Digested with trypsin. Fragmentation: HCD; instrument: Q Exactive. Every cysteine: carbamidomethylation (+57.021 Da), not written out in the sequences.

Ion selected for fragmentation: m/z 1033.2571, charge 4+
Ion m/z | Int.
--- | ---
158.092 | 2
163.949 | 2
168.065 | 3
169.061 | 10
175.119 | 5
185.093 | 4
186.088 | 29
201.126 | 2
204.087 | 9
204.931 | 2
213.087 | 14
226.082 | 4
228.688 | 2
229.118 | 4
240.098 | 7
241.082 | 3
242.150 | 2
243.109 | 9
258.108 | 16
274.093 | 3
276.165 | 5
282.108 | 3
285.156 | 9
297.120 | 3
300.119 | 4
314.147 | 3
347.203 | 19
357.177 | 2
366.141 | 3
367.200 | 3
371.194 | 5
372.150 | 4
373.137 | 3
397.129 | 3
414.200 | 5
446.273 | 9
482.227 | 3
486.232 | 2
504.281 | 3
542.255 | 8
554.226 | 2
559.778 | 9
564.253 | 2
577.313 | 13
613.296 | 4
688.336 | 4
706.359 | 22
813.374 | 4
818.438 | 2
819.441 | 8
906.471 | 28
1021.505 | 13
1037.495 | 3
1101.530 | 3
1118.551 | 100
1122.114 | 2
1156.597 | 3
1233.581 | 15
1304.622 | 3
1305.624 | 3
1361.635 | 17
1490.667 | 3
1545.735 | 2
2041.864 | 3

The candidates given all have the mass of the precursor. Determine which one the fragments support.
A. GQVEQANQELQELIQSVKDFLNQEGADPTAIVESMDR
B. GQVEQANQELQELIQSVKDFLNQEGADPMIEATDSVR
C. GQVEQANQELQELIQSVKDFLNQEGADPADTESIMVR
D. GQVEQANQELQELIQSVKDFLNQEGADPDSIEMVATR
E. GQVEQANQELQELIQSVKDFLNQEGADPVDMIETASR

Choice D (GQVEQANQELQELIQSVKDFLNQEGADPDSIEMVATR). In terms of matched b and y ions, the counts are 13 for A, 13 for B, 13 for C, 20 for D and 13 for E.

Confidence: secure
What each peak is: y1 (175.119), y2 (276.165), y3 (347.203), y4 (446.273), y5 (577.313), y6 (706.359), y7 (819.441), y8 (906.471), y9 (1021.505), y10 (1118.551), y10++ (559.778), y11 (1233.581), y12 (1304.622), y13 (1361.635), y14 (1490.667), b2 (186.088), b3 (285.156), b4 (414.200), b5 (542.255), b6 (613.296), y6-H2O (688.336), y10-NH3 (1101.530), b2-NH3 (169.061), a2 (158.092), internal-DP-CO (185.093), internal-DP (213.087), internal-VE (229.118), internal-EQ-H2O (240.098), internal-LQ (242.150), internal-NQ (243.109), internal-EQ (258.108), internal-PDS-H2O (282.108), internal-PDS (300.119), internal-QAN (314.147), internal-QVE (357.177), internal-QEL (371.194), internal-NQE (372.150), internal-EGAD (373.137), internal-KDFL (504.281), y12 M+1 (1305.624)